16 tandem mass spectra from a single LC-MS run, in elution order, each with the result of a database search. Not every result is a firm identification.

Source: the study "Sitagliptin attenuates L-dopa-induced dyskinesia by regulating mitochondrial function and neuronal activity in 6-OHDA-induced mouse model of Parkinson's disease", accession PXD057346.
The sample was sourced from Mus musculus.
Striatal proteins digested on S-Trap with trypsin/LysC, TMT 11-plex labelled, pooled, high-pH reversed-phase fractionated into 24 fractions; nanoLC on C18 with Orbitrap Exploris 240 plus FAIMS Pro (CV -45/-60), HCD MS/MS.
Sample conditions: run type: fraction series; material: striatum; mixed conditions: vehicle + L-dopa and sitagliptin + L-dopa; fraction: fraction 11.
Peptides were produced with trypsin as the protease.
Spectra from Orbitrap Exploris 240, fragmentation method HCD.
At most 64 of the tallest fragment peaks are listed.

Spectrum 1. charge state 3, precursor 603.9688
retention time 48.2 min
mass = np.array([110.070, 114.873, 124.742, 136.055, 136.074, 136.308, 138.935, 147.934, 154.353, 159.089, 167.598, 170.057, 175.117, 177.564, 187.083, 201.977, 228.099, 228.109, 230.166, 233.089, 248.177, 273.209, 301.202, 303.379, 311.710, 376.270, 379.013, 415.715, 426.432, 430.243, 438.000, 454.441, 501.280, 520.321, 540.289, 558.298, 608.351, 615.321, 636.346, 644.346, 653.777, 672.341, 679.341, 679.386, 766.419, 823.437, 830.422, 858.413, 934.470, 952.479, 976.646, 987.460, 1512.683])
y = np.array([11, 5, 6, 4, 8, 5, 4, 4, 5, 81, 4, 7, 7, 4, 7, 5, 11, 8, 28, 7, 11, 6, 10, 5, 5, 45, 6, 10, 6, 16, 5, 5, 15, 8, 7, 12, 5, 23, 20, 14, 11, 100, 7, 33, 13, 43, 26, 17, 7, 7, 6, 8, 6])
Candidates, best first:
* [+229.1629]-AEAGGGWEGSAS[-18.0106]YK[+229.1629]: probable, 85%
Assigned peaks:
136.074: Imm-Y
159.089: Imm-W
230.166: intact tag
233.089: internal-S[-18.0106]Y
273.209: a1
301.202: b1
376.270: y1
430.243: b2
501.280: b3
540.289: b4-H2O
558.298: b4
608.351: y3
615.321: b5
644.346: a6
672.341: b6
679.386: y4
766.419: y5
823.437: y6
830.422: a7
858.413: b7
934.470: y7-H2O
952.479: y7
987.460: b8

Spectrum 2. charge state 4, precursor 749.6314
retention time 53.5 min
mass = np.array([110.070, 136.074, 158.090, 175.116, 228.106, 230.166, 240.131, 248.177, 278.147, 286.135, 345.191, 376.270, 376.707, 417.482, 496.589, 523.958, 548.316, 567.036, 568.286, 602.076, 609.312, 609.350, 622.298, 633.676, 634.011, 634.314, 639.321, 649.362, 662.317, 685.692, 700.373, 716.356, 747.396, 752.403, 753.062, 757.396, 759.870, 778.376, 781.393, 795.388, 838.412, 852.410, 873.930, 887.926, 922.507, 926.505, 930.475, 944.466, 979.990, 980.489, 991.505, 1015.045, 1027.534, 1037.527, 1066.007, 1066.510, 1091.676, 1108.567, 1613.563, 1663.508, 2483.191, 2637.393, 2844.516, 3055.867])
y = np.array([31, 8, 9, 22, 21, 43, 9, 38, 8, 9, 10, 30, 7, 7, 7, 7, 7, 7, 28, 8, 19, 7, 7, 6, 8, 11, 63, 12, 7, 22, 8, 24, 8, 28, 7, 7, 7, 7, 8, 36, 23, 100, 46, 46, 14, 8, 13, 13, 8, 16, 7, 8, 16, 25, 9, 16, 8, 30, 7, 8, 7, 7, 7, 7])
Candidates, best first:
* [+229.1629]-DTSTIGQERVDSANALAN[+0.9840]GLIAGGHAAR: confident, 99%
Assigned peaks:
110.070: Imm-H
158.090: y1-NH3
175.116: y1
230.166: intact tag
286.135: internal-N[+0.9840]GL
345.191: b1
376.707: y8^2
568.286: y6
609.312: b9^2
622.298: y7-NH3
634.314: b4
639.321: y7
716.356: b11^2
747.396: b5
752.403: y8
759.870: b12^2
795.388: b13^2
852.410: b14^2
887.926: b15^2
922.507: y10
944.466: b16^2
979.990: b17^2
980.489: b17^2 isotope
1037.527: y11
1066.007: b19^2
1066.510: b19^2 isotope
1108.567: y12

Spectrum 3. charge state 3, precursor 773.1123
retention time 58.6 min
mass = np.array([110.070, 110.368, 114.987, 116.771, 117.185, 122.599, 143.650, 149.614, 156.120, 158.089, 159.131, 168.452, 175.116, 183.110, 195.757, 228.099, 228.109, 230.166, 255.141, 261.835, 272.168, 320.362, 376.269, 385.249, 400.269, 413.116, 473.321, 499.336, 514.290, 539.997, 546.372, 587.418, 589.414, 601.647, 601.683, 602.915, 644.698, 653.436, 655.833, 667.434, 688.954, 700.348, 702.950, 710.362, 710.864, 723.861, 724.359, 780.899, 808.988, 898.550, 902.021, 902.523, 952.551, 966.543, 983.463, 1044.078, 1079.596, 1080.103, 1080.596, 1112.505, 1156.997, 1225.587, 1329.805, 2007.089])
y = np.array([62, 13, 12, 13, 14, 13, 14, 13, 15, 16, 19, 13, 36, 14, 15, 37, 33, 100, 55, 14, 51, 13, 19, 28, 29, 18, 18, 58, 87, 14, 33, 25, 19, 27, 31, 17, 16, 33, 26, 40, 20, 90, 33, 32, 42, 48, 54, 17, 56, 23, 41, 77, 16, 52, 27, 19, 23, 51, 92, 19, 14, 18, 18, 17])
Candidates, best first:
* [+229.1629]-K[+229.1629]FK[+229.1629]LEAPDADELPR picked at isotope +1: confident, 99%
Assigned peaks:
158.089: y1-NH3
175.116: y1
230.166: intact tag
255.141: y2-NH3
272.168: y2
385.249: y3
514.290: y4
546.372: b3^2
587.418: b1
602.915: b4^2
667.434: b5^2
700.348: y6
702.950: b6^2
808.988: b8^2
902.021: b10^2
902.523: b10^2 isotope
966.543: b11^2
983.463: y9
1112.505: y10
1225.587: y11

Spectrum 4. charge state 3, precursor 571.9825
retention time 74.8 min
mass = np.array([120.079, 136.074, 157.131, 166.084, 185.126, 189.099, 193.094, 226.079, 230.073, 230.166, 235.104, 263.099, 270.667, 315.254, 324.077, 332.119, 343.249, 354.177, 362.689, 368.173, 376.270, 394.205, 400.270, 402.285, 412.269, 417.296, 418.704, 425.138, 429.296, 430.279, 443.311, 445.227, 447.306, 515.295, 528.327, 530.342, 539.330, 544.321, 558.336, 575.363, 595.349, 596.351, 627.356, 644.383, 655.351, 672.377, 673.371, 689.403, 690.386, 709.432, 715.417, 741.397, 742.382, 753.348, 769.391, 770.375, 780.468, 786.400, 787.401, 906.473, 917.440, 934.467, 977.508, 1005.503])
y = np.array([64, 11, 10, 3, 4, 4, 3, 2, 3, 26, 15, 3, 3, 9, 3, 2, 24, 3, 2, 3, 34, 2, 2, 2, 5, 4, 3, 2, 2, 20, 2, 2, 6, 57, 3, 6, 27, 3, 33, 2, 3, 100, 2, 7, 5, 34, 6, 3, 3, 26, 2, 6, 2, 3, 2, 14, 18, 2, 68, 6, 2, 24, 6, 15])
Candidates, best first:
* [+229.1629]-LSQNN[+0.9840]FALGYK[+229.1629]: probable, 90%
* [+229.1629]-LSQN[+0.9840]NFALGYK[+229.1629]: unlikely, 10%
The site of the modification is ambiguous.
Assigned peaks (first sequence):
120.079: Imm-F
136.074: Imm-Y
157.131: internal-AL-CO
185.126: internal-AL
230.073: internal-NN[+0.9840]
230.166: intact tag
235.104: internal-N[+0.9840]F-CO
263.099: internal-N[+0.9840]F
315.254: a1
343.249: b1
376.270: y1
402.285: a2
412.269: b2-H2O
430.279: b2
530.342: a3
539.330: y2
558.336: b3
596.351: y3
644.383: a4
655.351: b4-NH3
672.377: b4
709.432: y4
769.391: b5-H2O
770.375: b5-NH3
780.468: y5
787.401: b5
906.473: a6
917.440: b6-NH3
934.467: b6
977.508: a7
1005.503: b7

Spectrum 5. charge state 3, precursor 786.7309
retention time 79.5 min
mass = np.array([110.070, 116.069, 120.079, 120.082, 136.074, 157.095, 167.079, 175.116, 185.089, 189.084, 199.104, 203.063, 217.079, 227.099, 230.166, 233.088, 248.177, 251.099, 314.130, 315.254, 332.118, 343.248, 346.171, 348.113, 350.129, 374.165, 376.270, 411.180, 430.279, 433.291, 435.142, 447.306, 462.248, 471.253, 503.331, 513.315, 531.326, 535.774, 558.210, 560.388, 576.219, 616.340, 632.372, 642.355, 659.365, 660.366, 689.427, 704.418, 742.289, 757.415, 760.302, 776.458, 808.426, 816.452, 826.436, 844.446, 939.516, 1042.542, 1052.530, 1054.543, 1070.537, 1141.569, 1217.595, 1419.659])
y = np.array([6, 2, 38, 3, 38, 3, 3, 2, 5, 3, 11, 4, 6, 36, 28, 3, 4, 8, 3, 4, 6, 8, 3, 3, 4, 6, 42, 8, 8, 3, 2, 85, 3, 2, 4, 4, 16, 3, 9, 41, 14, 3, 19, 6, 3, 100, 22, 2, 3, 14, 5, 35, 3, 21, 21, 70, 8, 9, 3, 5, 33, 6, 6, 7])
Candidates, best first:
* [+229.1629]-LSTEPSPEFSN[+0.9840]YSEIAK[+229.1629]: confident, 99%
Assigned peaks:
120.079: Imm-F
136.074: Imm-Y
157.095: internal-PS-CO
167.079: internal-PS-H2O
185.089: internal-PS
189.084: internal-ST
199.104: internal-EP-CO
203.063: internal-SN[+0.9840]
217.079: internal-SE
227.099: internal-EP
230.166: intact tag
233.088: internal-YS-H2O
251.099: internal-YS
314.130: internal-EPS
315.254: a1
332.118: internal-FSN[+0.9840]-H2O
343.248: b1
350.129: internal-FSN[+0.9840]
374.165: internal-PEF
376.270: y1
411.180: internal-EPSP
430.279: b2
447.306: y2
503.331: a3
513.315: b3-H2O
531.326: b3
560.388: y3
576.219: internal-PEFSN[+0.9840]
632.372: a4
642.355: b4-H2O
660.366: b4
689.427: y4
757.415: b5
776.458: y5
816.452: a6
826.436: b6-H2O
844.446: b6
939.516: y6
1042.542: a8
1052.530: b8-H2O
1054.543: y7
1070.537: b8
1141.569: y8
1217.595: b9
1419.659: b11

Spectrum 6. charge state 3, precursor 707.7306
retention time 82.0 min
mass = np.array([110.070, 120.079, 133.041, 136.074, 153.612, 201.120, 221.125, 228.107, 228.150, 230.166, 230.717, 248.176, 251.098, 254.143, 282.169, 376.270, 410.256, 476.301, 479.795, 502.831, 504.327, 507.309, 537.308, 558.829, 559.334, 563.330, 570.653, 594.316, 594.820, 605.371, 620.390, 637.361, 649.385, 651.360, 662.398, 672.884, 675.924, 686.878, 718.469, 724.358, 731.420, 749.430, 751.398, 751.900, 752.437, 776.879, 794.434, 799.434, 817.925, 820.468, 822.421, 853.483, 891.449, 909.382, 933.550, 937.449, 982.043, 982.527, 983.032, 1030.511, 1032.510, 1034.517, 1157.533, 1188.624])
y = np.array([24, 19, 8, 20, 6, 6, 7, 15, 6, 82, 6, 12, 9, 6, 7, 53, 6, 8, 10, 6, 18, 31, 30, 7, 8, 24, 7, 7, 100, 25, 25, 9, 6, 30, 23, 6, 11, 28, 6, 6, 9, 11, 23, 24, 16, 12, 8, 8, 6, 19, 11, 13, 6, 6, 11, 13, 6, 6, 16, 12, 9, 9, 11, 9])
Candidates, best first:
* [+229.1629]-EK[+229.1629]LEN[+0.9840]DIAEIMK[+229.1629]: confident, 98%
Assigned peaks:
230.166: intact tag
376.270: y1
479.795: b4^2
507.309: y2
537.308: b5^2
594.820: b6^2
620.390: y3
651.360: b7^2
686.878: b8^2
731.420: y4-H2O
749.430: y4
751.398: b9^2
751.900: b9^2 isotope
799.434: b10-NH3^2
820.468: y5
933.550: y6
1188.624: b6

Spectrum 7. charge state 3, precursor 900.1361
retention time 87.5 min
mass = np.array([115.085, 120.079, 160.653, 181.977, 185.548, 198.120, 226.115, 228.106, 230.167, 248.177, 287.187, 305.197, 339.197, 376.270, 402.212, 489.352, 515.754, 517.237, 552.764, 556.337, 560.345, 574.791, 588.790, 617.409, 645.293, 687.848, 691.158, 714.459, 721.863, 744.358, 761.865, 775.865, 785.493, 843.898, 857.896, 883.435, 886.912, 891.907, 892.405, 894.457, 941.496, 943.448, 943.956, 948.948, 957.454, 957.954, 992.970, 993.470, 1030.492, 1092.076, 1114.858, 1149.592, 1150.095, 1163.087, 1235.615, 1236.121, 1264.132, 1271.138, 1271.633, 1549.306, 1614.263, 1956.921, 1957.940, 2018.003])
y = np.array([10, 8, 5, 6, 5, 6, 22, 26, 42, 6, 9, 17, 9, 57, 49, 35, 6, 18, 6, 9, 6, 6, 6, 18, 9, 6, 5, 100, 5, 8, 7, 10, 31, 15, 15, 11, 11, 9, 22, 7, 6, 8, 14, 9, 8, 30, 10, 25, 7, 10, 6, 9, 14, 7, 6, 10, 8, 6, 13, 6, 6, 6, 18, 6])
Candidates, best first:
* [+229.1629]-GN[+0.9840]DQVRFELTC[+57.0215]YSLAPQIK[+229.1629]: confident, 99%
Assigned peaks:
120.079: Imm-F
198.120: internal-PQ-CO
226.115: internal-PQ
230.167: intact tag
287.187: b1
339.197: internal-PQI
376.270: y1
402.212: b2
489.352: y2
515.754: b7-NH3^2
517.237: b3
588.790: b8^2
617.409: y3
645.293: b4
714.459: y4
744.358: b5
775.865: b11^2
785.493: y5
883.435: b6-NH3
891.907: b13-H2O^2
892.405: b13-NH3^2
894.457: parent-NH3^3
957.454: b14^2
992.970: b15^2
1030.492: b7-NH3
1271.633: b9-H2O

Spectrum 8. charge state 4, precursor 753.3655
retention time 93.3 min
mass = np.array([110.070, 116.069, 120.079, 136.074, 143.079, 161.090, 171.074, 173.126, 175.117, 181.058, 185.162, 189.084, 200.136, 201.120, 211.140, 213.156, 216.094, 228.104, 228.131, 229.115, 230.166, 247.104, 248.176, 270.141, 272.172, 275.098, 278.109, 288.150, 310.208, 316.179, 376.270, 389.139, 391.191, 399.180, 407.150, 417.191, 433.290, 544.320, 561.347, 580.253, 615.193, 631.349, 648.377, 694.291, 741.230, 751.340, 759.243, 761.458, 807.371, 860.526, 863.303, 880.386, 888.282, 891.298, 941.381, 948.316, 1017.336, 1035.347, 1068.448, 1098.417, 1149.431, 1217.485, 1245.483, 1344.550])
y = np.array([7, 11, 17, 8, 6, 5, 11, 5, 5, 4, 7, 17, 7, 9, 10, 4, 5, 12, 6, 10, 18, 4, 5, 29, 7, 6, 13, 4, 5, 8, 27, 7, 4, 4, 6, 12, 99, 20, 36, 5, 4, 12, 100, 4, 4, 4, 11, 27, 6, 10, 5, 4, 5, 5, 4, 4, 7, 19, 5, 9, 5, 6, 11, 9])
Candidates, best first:
* STVEYNIFEGMEC[+57.0215]HGSPLVVISQGK[+229.1629]: probable, 90%
Assigned peaks:
110.070: Imm-H
120.079: Imm-F
136.074: Imm-Y
161.090: a2
171.074: b2-H2O
173.126: internal-TV-CO
185.162: internal-LV-CO
189.084: b2
200.136: internal-NI-CO
201.120: internal-TV
211.140: internal-PL
213.156: internal-LV
216.094: internal-SQ
228.131: internal-NI
229.115: internal-VE
230.166: intact tag
270.141: b3-H2O
278.109: internal-YN
288.150: b3
310.208: internal-PLV
316.179: y4-NH3^2
376.270: y1
389.139: internal-EYN-H2O
391.191: internal-YNI
399.180: b4-H2O
407.150: internal-EYN
417.191: b4
433.290: y2
544.320: y3-NH3
561.347: y3
580.253: b5
631.349: y4-NH3
648.377: y4
694.291: b6
761.458: y5
807.371: b7
860.526: y6

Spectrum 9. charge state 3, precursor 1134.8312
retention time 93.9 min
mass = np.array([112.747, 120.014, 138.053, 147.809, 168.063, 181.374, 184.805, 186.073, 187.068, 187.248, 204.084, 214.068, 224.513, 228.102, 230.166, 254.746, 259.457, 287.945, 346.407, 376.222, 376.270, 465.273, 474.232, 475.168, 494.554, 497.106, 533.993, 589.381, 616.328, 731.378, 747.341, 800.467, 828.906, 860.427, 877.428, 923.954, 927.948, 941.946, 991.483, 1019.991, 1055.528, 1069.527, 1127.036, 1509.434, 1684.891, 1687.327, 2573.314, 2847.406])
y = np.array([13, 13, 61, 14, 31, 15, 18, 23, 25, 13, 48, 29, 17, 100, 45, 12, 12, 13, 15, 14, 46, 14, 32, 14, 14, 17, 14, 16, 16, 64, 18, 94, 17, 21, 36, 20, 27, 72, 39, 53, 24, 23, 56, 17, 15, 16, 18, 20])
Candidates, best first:
* [+229.1629]-EDMAALEK[+229.1629]DYEEVGVDSVEGEGEEEGE: probable, 90%
Assigned peaks:
187.068: y2-H2O
230.166: intact tag
474.232: b2
731.378: b9^2
747.341: b5
860.427: b6
877.428: b11^2
941.946: b12^2
991.483: b13^2
1019.991: b14^2
1069.527: b15^2
1127.036: b16^2

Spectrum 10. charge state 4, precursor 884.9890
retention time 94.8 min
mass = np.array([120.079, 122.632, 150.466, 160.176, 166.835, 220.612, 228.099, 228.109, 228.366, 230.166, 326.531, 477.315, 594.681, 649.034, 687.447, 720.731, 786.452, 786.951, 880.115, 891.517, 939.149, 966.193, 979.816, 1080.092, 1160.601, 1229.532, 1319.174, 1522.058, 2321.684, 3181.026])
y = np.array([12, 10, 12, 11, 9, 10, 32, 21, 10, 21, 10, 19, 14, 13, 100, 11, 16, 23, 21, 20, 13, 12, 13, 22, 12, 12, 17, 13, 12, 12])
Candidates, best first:
* [+229.1629]-SRDVEVLEGK[+229.1629]PIYVDC[+57.0215]FGNLVPLTK[+229.1629] picked at isotope +1: probable, 90%
Assigned peaks:
120.079: Imm-F
230.166: intact tag
477.315: y2
594.681: b12^3
649.034: b13^3
687.447: y4
786.452: b10^2
786.951: b10^2 isotope
891.517: b12^2
1080.092: b15^2
1319.174: b19^2

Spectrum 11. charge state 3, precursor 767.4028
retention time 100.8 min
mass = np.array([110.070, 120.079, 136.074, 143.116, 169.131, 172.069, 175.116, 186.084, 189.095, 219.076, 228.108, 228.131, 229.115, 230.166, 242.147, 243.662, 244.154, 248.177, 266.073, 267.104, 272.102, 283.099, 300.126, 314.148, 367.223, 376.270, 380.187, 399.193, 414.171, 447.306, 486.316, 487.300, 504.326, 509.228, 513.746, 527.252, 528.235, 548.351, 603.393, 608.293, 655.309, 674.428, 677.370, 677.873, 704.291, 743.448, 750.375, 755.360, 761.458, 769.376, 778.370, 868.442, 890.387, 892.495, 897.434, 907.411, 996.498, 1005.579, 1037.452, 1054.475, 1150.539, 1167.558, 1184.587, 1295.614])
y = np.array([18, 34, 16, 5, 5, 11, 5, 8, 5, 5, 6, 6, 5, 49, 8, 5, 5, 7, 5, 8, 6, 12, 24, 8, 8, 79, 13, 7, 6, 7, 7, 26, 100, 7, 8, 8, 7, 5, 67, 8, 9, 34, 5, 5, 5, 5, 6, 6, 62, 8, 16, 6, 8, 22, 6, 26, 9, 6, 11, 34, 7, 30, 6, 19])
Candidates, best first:
* NGQVELHEFLQLMSAVQK[+229.1629]: confident, 99%
Assigned peaks:
110.070: Imm-H
120.079: Imm-F
172.069: b2
186.084: internal-GQ
219.076: internal-MS
228.131: internal-QV
229.115: internal-VE
230.166: intact tag
242.147: internal-LQ
244.154: y2-NH3^2
267.104: internal-HE
283.099: b3-NH3
300.126: b3
376.270: y1
380.187: internal-ELH
399.193: b4
414.171: internal-HEF
486.316: y2-H2O
487.300: y2-NH3
504.326: y2
509.228: internal-ELHE
527.252: internal-LHEF
528.235: b5
603.393: y3
674.428: y4
743.448: y5-H2O
750.375: a7
761.458: y5
778.370: b7
890.387: b8-NH3
892.495: y6
907.411: b8
1005.579: y7
1037.452: b9-NH3
1054.475: b9
1150.539: b10-NH3
1167.558: b10
1295.614: b11

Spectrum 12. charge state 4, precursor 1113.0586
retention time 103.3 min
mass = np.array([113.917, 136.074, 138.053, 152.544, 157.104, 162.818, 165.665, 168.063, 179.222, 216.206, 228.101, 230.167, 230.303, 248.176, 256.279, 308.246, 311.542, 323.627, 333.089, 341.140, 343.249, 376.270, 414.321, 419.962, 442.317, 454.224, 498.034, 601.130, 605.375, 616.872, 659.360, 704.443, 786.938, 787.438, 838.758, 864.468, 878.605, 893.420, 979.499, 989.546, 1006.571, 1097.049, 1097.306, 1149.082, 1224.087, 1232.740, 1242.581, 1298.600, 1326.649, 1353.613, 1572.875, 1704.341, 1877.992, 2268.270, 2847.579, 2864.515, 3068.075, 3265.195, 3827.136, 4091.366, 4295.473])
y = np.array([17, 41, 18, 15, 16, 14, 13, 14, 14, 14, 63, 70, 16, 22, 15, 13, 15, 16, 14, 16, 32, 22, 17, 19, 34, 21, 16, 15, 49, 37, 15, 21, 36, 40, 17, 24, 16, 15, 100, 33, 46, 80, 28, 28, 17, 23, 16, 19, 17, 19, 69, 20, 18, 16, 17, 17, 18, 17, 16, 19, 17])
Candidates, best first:
* [+229.1629]-LVYVC[+57.0215]DPVMGDK[+229.1629]WNGEGSM[+15.9949]YVPQDLLPVYRDK[+229.1629] picked at isotope +2: likely, 75%
* [+229.1629]-LVYVC[+57.0215]DPVM[+15.9949]GDK[+229.1629]WNGEGSMYVPQDLLPVYRDK[+229.1629] picked at isotope +2: unlikely, 5%
* [+229.1629]-LVYVC[+57.0215]DPVMGDK[+229.1629]WN[+0.9840]GEGSM[+15.9949]YVPQDLLPVYRDK[+229.1629] picked at isotope +1: unlikely, 5%
Assigned peaks (first sequence):
136.074: Imm-Y
230.167: intact tag
341.140: internal-PQD
343.249: b1
376.270: y1
414.321: a2
442.317: b2
454.224: internal-PQDL
605.375: b3
616.872: y8^2
659.360: internal-DK[+229.1629]W
704.443: b4
786.938: y11^2
787.438: y11^2 isotope
864.468: b5
979.499: b6
989.546: y6-NH3
1006.571: y6
1097.049: b15^2
1232.740: y8
1298.600: b19-NH3^2
1572.875: y11

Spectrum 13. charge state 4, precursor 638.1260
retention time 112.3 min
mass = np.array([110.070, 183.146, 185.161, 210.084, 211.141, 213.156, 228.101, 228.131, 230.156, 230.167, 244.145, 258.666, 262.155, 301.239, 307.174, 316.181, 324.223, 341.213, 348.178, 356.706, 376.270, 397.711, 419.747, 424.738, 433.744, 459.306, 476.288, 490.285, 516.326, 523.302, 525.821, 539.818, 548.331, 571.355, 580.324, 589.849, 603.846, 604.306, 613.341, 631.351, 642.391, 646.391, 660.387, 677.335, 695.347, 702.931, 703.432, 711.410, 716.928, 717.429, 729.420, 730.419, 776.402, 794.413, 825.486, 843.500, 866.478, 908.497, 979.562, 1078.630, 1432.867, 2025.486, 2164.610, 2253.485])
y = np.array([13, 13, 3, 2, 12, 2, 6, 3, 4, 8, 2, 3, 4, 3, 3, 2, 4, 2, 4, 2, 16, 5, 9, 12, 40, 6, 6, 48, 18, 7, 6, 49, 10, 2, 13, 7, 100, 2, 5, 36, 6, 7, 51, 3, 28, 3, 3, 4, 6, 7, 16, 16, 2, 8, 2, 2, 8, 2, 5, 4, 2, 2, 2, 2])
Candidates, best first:
* [+229.1629]-EVLASHLVQLIPILVN[+0.9840]GM[+15.9949]K[+229.1629]: probable, 90%
Assigned peaks:
110.070: Imm-H
183.146: internal-IP-CO
185.161: internal-VL-CO
211.141: internal-IP
213.156: internal-VL
228.131: internal-VQ
230.156: y2-CH4SO^2
230.167: intact tag
262.155: y2^2
316.181: y4-CH4SO^2
324.223: internal-LIP
341.213: internal-LVQ
348.178: y4^2
376.270: y1
397.711: y5^2
424.738: b6-H2O^2
433.744: b6^2
459.306: y2-CH4SO
490.285: b7^2
516.326: y3-CH4SO
523.302: y2
539.818: b8^2
571.355: b3
580.324: y3
603.846: b9^2
631.351: y4-CH4SO
642.391: b4
660.387: b10^2
677.335: y4-H2O
695.347: y4
711.410: b5-H2O
716.928: b11^2
717.429: b11^2 isotope
729.420: b5
730.419: y5-CH4SO
794.413: y5
843.500: y6-CH4SO
866.478: b6
979.562: b7
1078.630: b8

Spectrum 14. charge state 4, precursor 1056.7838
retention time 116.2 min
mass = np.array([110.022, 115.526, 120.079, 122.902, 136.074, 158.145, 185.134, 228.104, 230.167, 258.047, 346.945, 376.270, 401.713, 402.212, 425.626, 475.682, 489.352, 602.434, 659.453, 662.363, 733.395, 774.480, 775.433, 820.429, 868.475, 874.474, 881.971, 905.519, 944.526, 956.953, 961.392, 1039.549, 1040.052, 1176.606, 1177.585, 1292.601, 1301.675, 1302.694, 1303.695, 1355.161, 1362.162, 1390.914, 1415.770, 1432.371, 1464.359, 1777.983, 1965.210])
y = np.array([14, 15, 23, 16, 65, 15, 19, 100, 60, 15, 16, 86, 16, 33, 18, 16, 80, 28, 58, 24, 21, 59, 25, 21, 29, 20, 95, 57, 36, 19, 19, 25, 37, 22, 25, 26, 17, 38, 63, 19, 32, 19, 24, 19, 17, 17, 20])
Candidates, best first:
* [+229.1629]-GDFLASLENDIK[+229.1629]PAFGTNQEDYASYIMN[+0.9840]GIIK[+229.1629] picked at isotope +1: possible, 60%
* [+229.1629]-GDFLASLEN[+0.9840]DIK[+229.1629]PAFGTNQEDYASYIMNGIIK[+229.1629] picked at isotope +1: unlikely, 25%
Assigned peaks (first sequence):
120.079: Imm-F
136.074: Imm-Y
230.167: intact tag
376.270: y1
402.212: b2
489.352: y2
602.434: y3
659.453: y4
662.363: b4
733.395: b5
774.480: y5
820.429: b6
905.519: y6

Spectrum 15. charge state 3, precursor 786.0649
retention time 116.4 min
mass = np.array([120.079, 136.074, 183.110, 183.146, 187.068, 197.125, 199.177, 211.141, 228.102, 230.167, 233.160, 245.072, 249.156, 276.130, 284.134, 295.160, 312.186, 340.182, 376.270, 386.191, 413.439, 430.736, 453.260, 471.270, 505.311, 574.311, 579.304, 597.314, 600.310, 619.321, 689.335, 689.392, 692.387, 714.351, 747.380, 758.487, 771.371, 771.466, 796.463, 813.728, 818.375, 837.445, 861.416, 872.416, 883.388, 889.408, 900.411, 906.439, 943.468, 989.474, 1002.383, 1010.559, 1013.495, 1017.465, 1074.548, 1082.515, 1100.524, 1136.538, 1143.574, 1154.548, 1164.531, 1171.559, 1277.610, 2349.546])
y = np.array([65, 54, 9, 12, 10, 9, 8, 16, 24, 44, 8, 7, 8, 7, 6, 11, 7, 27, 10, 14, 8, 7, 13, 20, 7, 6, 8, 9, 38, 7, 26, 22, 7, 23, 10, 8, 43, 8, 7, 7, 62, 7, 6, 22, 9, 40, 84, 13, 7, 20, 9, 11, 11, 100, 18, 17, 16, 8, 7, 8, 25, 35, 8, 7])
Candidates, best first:
* [+229.1629]-GPSENGELSAPLELGSLVN[+0.9840]GVS: probable, 85%
Assigned peaks:
230.167: intact tag
340.182: internal-PLE
453.260: b3-H2O
471.270: b3
597.314: internal-PLELGS
600.310: b4
714.351: b5
771.371: b6
872.416: a7
883.388: b7-NH3
900.411: b7
1013.495: b8
1082.515: b9-H2O
1100.524: b9
1171.559: b10

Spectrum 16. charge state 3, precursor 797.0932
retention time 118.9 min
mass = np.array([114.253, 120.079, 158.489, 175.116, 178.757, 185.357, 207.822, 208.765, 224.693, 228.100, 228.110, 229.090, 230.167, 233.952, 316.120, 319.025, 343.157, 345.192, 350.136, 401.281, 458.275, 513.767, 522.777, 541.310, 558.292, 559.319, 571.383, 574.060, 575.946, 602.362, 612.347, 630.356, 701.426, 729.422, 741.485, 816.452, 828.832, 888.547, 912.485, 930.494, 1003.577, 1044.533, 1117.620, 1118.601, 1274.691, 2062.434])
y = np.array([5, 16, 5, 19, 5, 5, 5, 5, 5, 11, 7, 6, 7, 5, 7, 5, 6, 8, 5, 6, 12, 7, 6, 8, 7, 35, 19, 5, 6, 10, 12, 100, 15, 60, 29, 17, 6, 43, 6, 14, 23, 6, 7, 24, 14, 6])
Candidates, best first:
* [+229.1629]-DLTAVSNNAGVDN[+0.9840]FGLGLLLR: confident, 99%
Assigned peaks:
120.079: Imm-F
175.116: y1
229.090: internal-NN
230.167: intact tag
316.120: internal-SNN
343.157: internal-AGVD
345.192: b1
401.281: y3
458.275: b2
541.310: b3-H2O
559.319: b3
571.383: y5
602.362: a4
612.347: b4-H2O
630.356: b4
701.426: a5
729.422: b5
741.485: y7
816.452: b6
888.547: y8
912.485: b7-H2O
930.494: b7
1003.577: y9
1044.533: b8
1118.601: y10
1274.691: y12